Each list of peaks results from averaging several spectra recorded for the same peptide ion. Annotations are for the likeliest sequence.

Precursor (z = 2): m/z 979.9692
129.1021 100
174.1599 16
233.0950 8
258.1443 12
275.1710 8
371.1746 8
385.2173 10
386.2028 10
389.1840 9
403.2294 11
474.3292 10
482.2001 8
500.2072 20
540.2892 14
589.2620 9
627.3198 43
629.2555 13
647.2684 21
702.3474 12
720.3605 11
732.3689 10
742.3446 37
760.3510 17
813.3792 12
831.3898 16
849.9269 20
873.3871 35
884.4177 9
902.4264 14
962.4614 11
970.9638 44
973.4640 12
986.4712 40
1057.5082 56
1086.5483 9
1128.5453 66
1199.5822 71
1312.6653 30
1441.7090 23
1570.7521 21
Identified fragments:
y2 275.1710
y3 403.2294
y4 540.2892
y5 627.3198
y6 742.3446
y7 873.3871
y8 986.4712
y9 1057.5082
y10 1128.5453
y11 1199.5822
y12 1312.6653
y13 1441.7090
y14 1570.7521
y15++ 849.9269
b3 389.1840
b5 647.2684
b6 760.3510
b7 831.3898
b8 902.4264
b9 973.4640
b10 1086.5483
y1-H2O 129.1021
y2-NH3 258.1443
y3-H2O 385.2173
y3-NH3 386.2028
b3-H2O 371.1746
b5-H2O 629.2555
b7-H2O 813.3792
b8-H2O 884.4177
a2 233.0950
a6 732.3689
prec-H2O++ 970.9638
Peptide matches:
  EMKEELAAALMDSHQQK: 99%
Molecular formula: C81H135N23O29S2; Monoisotopic mass: 1957.9237 Da; Share of listed intensity explained: 89%; Protein match: Probable protease SohB (sohB, P0AG14); Protein positions: 53-69; Order not fixed by the main ion series: E1-M2, Q16-K17

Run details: Biological source: Escherichia coli. Fragmentation was done with HCD.